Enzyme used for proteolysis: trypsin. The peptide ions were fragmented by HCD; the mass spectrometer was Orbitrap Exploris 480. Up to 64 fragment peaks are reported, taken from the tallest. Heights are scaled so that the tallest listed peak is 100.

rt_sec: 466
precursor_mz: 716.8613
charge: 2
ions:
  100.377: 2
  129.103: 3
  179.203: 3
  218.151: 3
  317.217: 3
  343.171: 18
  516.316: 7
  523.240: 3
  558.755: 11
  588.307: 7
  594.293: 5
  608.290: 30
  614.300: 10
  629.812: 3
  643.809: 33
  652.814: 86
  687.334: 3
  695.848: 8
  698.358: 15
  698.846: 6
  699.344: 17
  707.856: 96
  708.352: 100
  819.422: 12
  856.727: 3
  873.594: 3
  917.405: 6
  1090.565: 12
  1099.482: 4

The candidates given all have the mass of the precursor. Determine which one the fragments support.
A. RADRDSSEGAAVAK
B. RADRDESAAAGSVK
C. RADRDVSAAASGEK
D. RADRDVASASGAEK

RADRDSSEGAAVAK, choice A. Tally of matched b and y ions: 12 for A, 5 for B, 5 for C and 5 for D.

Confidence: secure
Peak identities: y_2 at 218.151 | y_3 at 317.217 | y_6 at 516.316 | y_9 at 819.422 | y_11 at 1090.565 | b_3 at 343.171 | b_5 at 614.300 | b_8 at 917.405 | b_10^2 at 523.240 | b_11^2 at 558.755 | b_12^2 at 608.290 | b_13^2 at 643.809 | y_1-18 at 129.103 | y_12-18^2 at 594.293 | y_13-18^2 at 629.812 | b_11-17 at 1099.482 | precursor-18^2 at 707.856 | precursor-17^2 at 708.352